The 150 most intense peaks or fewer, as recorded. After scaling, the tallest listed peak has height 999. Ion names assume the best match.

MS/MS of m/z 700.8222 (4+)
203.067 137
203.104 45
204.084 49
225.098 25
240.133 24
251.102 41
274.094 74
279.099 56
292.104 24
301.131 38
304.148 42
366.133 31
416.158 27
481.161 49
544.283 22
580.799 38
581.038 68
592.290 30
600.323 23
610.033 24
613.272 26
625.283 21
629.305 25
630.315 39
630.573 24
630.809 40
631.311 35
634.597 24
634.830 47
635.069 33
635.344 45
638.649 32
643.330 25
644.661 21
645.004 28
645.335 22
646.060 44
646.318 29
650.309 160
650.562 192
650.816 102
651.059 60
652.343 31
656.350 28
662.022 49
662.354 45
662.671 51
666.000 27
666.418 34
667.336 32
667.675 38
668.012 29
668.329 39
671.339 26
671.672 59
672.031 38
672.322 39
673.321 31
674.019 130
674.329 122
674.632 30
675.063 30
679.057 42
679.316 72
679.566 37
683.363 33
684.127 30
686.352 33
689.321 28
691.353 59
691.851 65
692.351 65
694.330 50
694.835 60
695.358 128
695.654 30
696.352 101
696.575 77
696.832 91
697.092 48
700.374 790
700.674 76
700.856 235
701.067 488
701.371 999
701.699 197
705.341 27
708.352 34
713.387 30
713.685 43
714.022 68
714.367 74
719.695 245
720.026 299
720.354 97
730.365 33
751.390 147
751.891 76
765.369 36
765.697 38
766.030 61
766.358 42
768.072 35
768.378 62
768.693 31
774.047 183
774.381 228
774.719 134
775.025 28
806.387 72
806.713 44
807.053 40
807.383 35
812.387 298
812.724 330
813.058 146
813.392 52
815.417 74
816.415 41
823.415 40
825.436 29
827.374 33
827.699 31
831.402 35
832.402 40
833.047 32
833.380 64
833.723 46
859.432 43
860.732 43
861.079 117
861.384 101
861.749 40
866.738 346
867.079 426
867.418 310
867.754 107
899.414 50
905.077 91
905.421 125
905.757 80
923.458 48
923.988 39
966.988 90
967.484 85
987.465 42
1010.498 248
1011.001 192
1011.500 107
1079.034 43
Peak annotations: 867.079: b22(3+)+i | 866.738: b22(3+) | 812.724: y21(3+)+i | 867.418: b22(3+)+2i | 720.026: y19(3+)+i | 812.387: y21(3+) | 1010.498: y18(2+) | 719.695: y19(3+) | 774.381: y20(3+)+i | 650.562: y22(4+)+i | 1011.001: y18(2+)+i | 774.047: y20(3+) | 650.309: y22(4+) | 751.390: y13(2+) | 813.058: y21(3+)+2i | 203.067: b2 | 774.719: y20(3+)+2i | 867.754: b22(3+)+3i | 1011.500: y18(2+)+2i | 650.816: y22(4+)+2i | 720.354: y19(3+)+2i | 905.077: y23(3+) | 696.832: parent-NH3(4+)+i | 966.988: y17(2+) | 967.484: y17(2+)+i | 696.575: parent-NH3(4+) | 751.891: y13(2+)+i | 815.417: y14(2+) | 833.380: b21(3+)+i | 694.835: y12(2+) | 813.392: y21(3+)+3i | 481.161: b4 | 923.458: y16(2+) | 203.104: y2 | 1079.034: y19(2+) | 304.148: y3 | 630.809: y11(2+) | 631.311: y11(2+)+i | 833.047: b21(3+) | 366.133: b3 | 645.004: y17(3+) | 416.158: DYH internal | 645.335: y17(3+)+i
Peptide candidates: {"SDYDYHSSSEKLKERPSSREDTPS": 0.99}
Modifications: none; Calculated mass: 2799.2584 Da; Explained intensity: 43%; Backbone bonds with an ion: 14 of 23; Stretches of unproven order: S9-E10, E14-D21, P23-S24

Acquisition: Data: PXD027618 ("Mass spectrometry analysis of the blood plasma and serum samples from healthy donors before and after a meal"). In terms of species, the sample is from Homo sapiens. Experimental condition: material: blood serum; clinical group: healthy; extract: endogenous peptides (below 10 kDa ultrafiltrate, C18 desalted). There was no protease digestion in this experiment. Acquired on Q Exactive HF.